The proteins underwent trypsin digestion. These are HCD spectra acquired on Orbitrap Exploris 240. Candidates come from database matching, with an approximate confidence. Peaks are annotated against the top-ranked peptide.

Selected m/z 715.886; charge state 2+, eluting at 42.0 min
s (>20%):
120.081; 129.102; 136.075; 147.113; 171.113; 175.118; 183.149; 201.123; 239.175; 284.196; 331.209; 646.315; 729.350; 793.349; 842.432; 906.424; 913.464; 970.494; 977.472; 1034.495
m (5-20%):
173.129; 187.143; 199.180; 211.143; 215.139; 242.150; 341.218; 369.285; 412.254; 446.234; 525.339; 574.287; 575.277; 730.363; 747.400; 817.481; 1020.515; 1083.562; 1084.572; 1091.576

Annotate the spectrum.
y1 (175.12); y3 (331.21); y4 (446.23); y5 (575.28); y6 (646.32); y7 (793.35); y9 (977.47); y10 (1034.50); y11(2+) (574.29); b2 (171.11); b3 (284.20); b6 (525.34); y7-CH4SO (729.35); y8-CH4SO (842.43); y10-CH4SO (970.49); int(LGA) (242.15); int(GLLG) (341.22)

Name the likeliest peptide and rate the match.
LGLLGALM[Oxidation]AEDGVR
How sure: 99%